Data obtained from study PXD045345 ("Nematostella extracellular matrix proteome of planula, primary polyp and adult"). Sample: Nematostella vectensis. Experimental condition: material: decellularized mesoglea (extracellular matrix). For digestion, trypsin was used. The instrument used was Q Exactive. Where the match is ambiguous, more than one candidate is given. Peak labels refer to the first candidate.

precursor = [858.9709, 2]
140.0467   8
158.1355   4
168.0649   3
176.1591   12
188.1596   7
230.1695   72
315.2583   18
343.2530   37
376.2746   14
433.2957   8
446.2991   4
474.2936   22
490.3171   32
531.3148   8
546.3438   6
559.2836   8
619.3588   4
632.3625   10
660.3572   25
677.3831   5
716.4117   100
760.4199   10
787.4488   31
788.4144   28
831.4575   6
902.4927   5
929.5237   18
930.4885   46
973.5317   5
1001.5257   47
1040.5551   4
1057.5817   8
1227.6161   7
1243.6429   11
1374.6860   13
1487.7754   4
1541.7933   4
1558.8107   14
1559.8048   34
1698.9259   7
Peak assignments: 376.2746 y1; 433.2957 y2; 490.3171 y3; 619.3588 y4; 716.4117 y5; 787.4488 y6; 929.5237 y8; 1057.5817 y9; 1243.6429 y11; 1374.6860 y12; 343.2530 b1; 474.2936 b2; 531.3148 b3; 660.3572 b4; 788.4144 b5; 930.4885 b7; 1001.5257 b8; 1227.6161 b10; 1040.5551 y9-NH3; 315.2583 a1; 446.2991 a2; 632.3625 a4; 760.4199 a5; 902.4927 a7; 973.5317 a8; 230.1695 tag ion
Leading candidate: (tmt)-LMGEQAAAPEGGK(tmt)
Probability: 0.99
Modified residues: a TMT 6/10/11-plex tag on the N-terminus and a TMT 6/10/11-plex tag on K13
Elemental formula: C68[13C]8H127N17[15N]2O23S
Mass error: -0.6 ppm
Intensity explained: 83%
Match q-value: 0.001
Neutral mass: 1715.927 Da